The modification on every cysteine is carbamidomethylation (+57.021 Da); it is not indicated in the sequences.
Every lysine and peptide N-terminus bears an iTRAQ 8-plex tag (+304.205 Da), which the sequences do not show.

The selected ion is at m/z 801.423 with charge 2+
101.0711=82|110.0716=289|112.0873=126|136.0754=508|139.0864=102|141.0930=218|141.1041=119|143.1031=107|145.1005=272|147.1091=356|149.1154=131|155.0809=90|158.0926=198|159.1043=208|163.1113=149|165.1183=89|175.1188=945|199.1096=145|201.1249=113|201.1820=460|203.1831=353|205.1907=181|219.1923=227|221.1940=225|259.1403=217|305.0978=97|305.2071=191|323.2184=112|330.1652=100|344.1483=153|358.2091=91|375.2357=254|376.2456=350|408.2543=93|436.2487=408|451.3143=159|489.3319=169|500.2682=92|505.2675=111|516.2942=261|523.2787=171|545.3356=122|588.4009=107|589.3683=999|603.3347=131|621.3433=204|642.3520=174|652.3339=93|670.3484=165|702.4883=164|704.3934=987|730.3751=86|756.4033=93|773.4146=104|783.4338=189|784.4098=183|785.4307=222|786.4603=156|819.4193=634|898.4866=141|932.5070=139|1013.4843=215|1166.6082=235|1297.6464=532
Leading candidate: MSFLN[Deamidated]DLTVTR (prob. 99%)
PTMs: deamidation on N5; Formula: C63[13C]7H116N17[15N]O22S; Calculated mass: 1600.8437 Da; Share of listed intensity explained: 45%; Bond coverage: 8 of 10; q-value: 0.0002; Neutral mass: 1600.831 Da; Order not shown by the fragments: L7-T8, V9-T10
Explained peaks:
| m/z | ion |
|---|---|
| 175.1188 | y1 |
| 375.2357 | y3 |
| 589.3683 | y5 |
| 704.3934 | y6 |
| 819.4193 | y7 |
| 932.5070 | y8 |
| 1166.6082 | y10 |
| 436.2487 | b1 |
| 523.2787 | b2 |
| 670.3484 | b3 |
| 783.4338 | b4 |
| 1013.4843 | b6 |
| 158.0926 | y1-17 |
| 259.1403 | y2-17 |
| 358.2091 | y3-17 |
| 505.2675 | b2-18 |
| 652.3339 | b3-18 |
| 408.2543 | a1 |
| 642.3520 | a3 |
| 201.1249 | int(TV) |
| 330.1652 | int(DLT) |
| 112.0873 | imm(R-17) |

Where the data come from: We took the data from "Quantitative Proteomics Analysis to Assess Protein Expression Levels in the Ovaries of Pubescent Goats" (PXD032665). Species: Capra hircus. Proteins were proteolysed with trypsin. Run on Q Exactive HF.